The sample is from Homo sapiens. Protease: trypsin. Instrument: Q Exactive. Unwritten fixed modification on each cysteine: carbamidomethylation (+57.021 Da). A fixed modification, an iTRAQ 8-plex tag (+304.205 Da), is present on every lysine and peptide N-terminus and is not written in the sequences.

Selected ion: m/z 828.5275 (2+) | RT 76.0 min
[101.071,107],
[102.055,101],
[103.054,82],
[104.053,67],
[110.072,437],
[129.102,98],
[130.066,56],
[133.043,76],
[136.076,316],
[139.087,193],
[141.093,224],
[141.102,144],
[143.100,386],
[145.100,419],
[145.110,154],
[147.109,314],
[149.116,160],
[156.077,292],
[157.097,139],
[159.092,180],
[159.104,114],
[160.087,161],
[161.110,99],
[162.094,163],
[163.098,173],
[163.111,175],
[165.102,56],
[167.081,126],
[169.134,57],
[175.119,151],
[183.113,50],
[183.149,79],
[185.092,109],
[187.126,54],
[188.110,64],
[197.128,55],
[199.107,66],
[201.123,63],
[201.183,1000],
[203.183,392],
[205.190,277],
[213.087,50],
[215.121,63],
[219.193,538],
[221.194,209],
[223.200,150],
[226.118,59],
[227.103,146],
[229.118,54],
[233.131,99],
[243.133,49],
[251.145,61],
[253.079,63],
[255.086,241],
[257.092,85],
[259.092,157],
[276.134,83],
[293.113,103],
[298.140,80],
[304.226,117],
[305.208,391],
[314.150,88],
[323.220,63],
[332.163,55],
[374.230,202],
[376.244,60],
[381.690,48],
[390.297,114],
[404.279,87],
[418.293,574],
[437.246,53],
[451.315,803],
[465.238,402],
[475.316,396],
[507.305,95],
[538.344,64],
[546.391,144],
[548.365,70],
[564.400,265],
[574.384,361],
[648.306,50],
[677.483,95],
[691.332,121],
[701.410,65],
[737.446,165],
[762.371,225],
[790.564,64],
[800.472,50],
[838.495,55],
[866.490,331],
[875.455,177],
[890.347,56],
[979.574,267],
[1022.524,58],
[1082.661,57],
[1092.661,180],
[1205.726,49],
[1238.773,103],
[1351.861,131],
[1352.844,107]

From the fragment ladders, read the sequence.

A neutral mass of 1655.040 Da follows from the precursor at m/z 828.5275 with charge 2+.

With water plus a proton (19.018) as the starting point, the y ladder from the C-terminus reads:
y1 451.315: +432.297 = K(+304.21)
y2 564.400: +113.085 = L/I
y3 677.483: +113.083 = L/I
y4 790.564: +113.081 = L/I
y6 1082.661: +292.097 = a gap that may be E + Y (this step gives no order)
Gap from the last y ion to MH+: 573.39 = a gap that may be L/I + R, after taking off the terminal +304.21 (this step gives no order)

The b ions, taken from the N-terminus, build up from a proton (1.007):
b1 418.293: +417.286 = L/I with the terminal +304.21
b2 475.316: +57.023 = G
b3 574.384: +99.068 = V
b4 737.446: +163.062 = Y
b5 866.490: +129.044 = E
b6 979.574: +113.084 = L/I
b7 1092.661: +113.087 = L/I
b8 1205.726: +113.065 = L/I
Step from the last b ion to MH+ less water: 432.31 = K(+304.21)

The peptide in the match is LGVYELLLK, at 1655.048 Da by calculation. Note that the steps do not separate L from I.

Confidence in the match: 99%
Peak annotations: 102.055: imm. E, 136.076: imm. Y, 390.297: a1, 418.293: b1, 451.315: y1, 475.316: b2, 546.391: a3, 564.400: y2, 574.384: b3, 677.483: y3, 737.446: b4, 790.564: y4, 838.495: a5, 866.490: b5, 979.574: b6, 1082.661: y6, 1092.661: b7, 1205.726: b8, 1238.773: y8